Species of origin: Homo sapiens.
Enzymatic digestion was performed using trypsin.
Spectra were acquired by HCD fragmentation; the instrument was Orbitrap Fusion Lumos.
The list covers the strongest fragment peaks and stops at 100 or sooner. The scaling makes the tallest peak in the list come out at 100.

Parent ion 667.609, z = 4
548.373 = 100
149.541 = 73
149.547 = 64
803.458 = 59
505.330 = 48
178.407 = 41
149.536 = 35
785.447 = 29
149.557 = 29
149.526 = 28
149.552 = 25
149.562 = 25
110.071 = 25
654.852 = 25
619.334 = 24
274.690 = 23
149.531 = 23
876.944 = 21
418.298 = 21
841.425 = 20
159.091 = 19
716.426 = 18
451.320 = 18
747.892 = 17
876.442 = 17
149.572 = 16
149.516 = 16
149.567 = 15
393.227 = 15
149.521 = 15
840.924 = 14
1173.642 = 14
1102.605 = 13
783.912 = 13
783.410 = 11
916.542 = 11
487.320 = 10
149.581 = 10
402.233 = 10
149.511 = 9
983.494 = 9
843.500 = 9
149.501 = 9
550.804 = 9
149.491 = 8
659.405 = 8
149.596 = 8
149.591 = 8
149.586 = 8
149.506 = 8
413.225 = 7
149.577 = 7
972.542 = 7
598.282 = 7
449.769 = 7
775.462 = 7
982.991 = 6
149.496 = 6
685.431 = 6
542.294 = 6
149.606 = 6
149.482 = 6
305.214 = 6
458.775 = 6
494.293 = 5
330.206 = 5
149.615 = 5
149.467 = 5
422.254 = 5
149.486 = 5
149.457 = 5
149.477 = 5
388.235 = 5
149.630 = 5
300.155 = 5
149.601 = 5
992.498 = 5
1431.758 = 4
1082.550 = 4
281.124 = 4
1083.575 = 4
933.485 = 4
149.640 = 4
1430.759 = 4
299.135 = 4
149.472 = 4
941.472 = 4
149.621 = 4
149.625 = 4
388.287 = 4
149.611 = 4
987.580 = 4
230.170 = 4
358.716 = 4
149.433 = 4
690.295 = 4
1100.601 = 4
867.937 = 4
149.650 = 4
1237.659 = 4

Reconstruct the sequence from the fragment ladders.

The precursor's neutral mass is 2666.407 Da, given m/z 667.609 and charge 4+.

y series, read from the C-terminus, starting from water plus a proton (19.018):
y1 451.320: +432.302 = K(+304.21)
y2 548.373: +97.053 = P
y3 685.431: +137.058 = H
y5 843.500: +158.069 = a gap, perhaps A + S, or G + T
y6 972.542: +129.042 = E
y7 1100.601: +128.059 = Q
y8 1237.659: +137.058 = H
Delta (MH+ - last y): 1429.76 = a gap that this step does not resolve

Reading the b ions from the N-terminus, with a proton (1.007) as the start:
b1 418.298: +417.291 = L/I with the terminal +304.21
b2 505.330: +87.032 = S
b4 659.405: +154.075 = a gap, perhaps G + P
b5 716.426: +57.021 = G
b6 803.458: +87.032 = S
b7 916.542: +113.084 = L/I
b8 987.580: +71.038 = A
b9 1102.605: +115.025 = D
b10 1173.642: +71.037 = A
b12 1430.759: +257.117 = a gap, perhaps A + W, or E + Q

So far the sequence reads (+304.21)-LS{154.075}GSLADA{257.117}HQE{158.069}HPK(+304.21), with masses in place of the unread parts. Any L could be I.

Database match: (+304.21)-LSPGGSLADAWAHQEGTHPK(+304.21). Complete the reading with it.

- PG: calculated 154.074, observed 154.075
- WA: calculated 257.116, observed 257.117
- GT: calculated 158.069, observed 158.069
The whole peptide comes to 2666.406 Da, against 2666.407 measured.

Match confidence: 99%
Peaks accounted for:
y1 451.320
y2 548.373
y2^2 274.690
y3 685.431
y5 843.500
y5^2 422.254
y6 972.542
y7 1100.601
y7^2 550.804
y8 1237.659
y8^2 619.334
y8^3 413.225
y9^2 654.852
y10^2 747.892
y11^2 783.410
y12^2 840.924
y13^2 876.442
b1 418.298
b2 505.330
b4 659.405
b5 716.426
b6 803.458
b7 916.542
b8 987.580
b9 1102.605
b10 1173.642
b12 1430.759
b16^2 941.472
y7-NH3 1083.575
y7-NH3^2 542.294
y13-NH3^2 867.937
b2-H2O 487.320
b6-H2O 785.447
b17-H2O^2 982.991
a6 775.462
SPGG internal 299.135
LAD internal 300.155
imm(H) 110.071
imm(W) 159.091
whole tag 305.214
y11^2 13C 783.912
y12^2 13C 841.425
y13^2 13C 876.944
b17-H2O^2 13C 983.494
b12 13C 1431.758